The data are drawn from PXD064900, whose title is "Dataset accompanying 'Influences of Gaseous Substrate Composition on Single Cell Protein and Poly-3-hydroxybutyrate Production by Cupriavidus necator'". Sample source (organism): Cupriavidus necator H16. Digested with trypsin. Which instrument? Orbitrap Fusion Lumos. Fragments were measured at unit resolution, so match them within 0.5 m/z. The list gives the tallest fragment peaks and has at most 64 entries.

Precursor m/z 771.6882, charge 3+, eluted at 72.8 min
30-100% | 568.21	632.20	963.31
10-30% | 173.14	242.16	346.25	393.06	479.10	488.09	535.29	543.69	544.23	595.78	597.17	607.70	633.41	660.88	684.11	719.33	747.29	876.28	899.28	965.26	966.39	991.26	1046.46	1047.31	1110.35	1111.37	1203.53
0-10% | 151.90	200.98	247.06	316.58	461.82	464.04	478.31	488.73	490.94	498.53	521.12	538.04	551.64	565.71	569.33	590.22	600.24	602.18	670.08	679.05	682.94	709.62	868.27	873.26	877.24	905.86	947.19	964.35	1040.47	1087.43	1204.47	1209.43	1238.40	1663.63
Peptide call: LKQGDM(ox)DQATVFSEDPAAM(ox)AR
Reliability: 99%
Molecular formula: C95H153N27O36S2
Calculated monoisotopic mass: 2312.0413 Da
Share of listed intensity explained: 46%
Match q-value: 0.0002
Source protein: 1-(5-phosphoribosyl)-5-[(5-phosphoribosylamino)methylideneamino] imidazole-4-carboxamide isomerase (hisA, Q0K692)
Stretches of unproven order: L1-K2, Q3-T10, M19-R21
Identified fragments:
y(3) 393.06
y(4) 464.04
y(5) 535.29
y(6) 632.20
y(6)++ 316.58
y(7) 747.29
y(8) 876.28
y(9) 963.31
y(10) 1110.35
y(11) 1209.43
b(2) 242.16
b(11) 1203.53
b(11)++ 602.18
b(13)++ 719.33
y(13)-NH3++ 682.94
b(10)-H2O++ 543.69
b(15)-H2O 1663.63
y(8) isotope 877.24
y(9) isotope 964.35
y(10) isotope 1111.37
b(11) isotope 1204.47